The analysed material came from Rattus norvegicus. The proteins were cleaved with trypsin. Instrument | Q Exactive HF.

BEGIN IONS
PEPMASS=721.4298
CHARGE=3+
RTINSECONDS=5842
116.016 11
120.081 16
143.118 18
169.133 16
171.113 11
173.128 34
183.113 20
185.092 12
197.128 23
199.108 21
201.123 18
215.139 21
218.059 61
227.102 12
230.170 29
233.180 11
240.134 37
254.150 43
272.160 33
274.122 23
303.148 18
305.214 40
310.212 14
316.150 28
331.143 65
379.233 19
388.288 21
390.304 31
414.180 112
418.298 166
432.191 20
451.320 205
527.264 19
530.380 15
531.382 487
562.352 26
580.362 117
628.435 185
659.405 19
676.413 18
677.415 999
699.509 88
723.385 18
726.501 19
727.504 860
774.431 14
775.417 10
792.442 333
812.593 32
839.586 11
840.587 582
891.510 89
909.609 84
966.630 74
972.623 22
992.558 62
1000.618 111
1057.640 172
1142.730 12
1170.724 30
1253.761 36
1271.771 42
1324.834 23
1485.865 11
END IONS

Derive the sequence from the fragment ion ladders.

The neutral mass is 2161.268 Da for the 3+ precursor at m/z 721.4298.

y series, reading in from the C-terminus, initial value water plus a proton (19.018):
y1 451.320: +432.302 = K(+304.21)
y2 580.362: +129.042 = E
y3 677.415: +97.053 = P
y4 792.442: +115.027 = D
y5 891.510: +99.068 = V
y6 992.558: +101.048 = T
Final y -> MH+: 1169.72 = an open gap

b series | from N-terminus | start H+ (1.007):
b1 418.298: +417.291 = L/I with the terminal +304.21
b2 531.382: +113.084 = L/I
b3 628.435: +97.053 = P
b4 727.504: +99.069 = V
b5 840.587: +113.083 = L/I
b6 1000.618: +160.031 = C(+57.02)
b7 1057.640: +57.022 = G
b8 1170.724: +113.084 = L/I
b9 1271.771: +101.047 = T
b11 1485.865: +214.094 = possibly D + V (order not shown)
Difference between MH+ less water and the last b ion: 658.40 = an open gap

Spectrum assigned to (+304.21)-ILPVLC(+57.02)GLTVDPEK(+304.21) (calc. 2161.268 Da). The masses do not tell L from I, so that choice is not read from the ladders.

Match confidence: firm, 99%
Annotated peaks: 143.118 = int GL-CO, 169.133 = int PV-CO, 171.113 = int GL, 173.128 = int TV-CO, 183.113 = int TV-H2O, 197.128 = int PV, 199.108 = int PE-CO, 201.123 = int TV, 215.139 = int LT, 218.059 = int C(+57.02)G, 227.102 = int PE, 254.150 = int GLT-H2O, 272.160 = int GLT, 274.122 = int LC(+57.02), 305.214 = cleaved tag, 310.212 = int LPV, 316.150 = int TVD, 331.143 = int LC(+57.02)G, 390.304 = a1, 418.298 = b1, 432.191 = int C(+57.02)GLT, 451.320 = y1, 527.264 = int PVLC(+57.02)G, 531.382 = b2, 562.352 = y2-H2O, 580.362 = y2, 628.435 = b3, 659.405 = y3-H2O, 677.415 = y3, 699.509 = a4, 727.504 = b4, 774.431 = y4-H2O, 775.417 = y4-NH3, 792.442 = y4, 812.593 = a5, 840.587 = b5, 891.510 = y5, 972.623 = a6, 992.558 = y6, 1000.618 = b6, 1057.640 = b7, 1142.730 = a8, 1170.724 = b8, 1253.761 = b9-H2O, 1271.771 = b9, 1485.865 = b11